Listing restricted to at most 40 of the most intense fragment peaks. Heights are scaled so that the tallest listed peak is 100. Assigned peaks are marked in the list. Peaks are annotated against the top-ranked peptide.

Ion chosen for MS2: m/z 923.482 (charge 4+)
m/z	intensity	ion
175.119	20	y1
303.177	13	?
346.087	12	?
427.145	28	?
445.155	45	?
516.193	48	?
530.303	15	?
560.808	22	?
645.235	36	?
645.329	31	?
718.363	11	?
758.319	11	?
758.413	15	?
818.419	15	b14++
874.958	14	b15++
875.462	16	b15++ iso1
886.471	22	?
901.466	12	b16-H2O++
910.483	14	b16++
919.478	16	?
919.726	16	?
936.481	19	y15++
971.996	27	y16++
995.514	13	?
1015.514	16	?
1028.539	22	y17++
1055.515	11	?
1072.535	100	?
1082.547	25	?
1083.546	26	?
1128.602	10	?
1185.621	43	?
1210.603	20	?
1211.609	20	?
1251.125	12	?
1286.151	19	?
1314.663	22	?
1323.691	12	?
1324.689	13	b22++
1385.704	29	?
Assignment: RHLFSQ(deam)KPHTSSDLLAQFHYPRDPLIVEMAR
Confidence in the match: 30%
Other possibilities: RHLFSQKPHTSSDLLAQFHYPRDPLIVEMAR isolated at M+1, probability 10%; R(cit)HLFSQKPHTSSDLLAQFHYPRDPLIVEMAR, probability 10%; another sequence or form, probability 50%
Observed mass: 3689.899 Da

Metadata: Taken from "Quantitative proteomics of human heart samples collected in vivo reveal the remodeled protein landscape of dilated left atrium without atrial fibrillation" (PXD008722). The sample analysed here came from Homo sapiens. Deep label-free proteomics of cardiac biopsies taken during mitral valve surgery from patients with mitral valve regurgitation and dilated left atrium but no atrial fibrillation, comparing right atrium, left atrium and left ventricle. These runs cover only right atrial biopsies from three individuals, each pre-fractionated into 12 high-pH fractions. Recorded for this sample: material: right atrium biopsy; clinical group: mitral valve regurgitation; fraction: 3. Enzyme: trypsin. MS instrument: Q Exactive | fragmentation: HCD.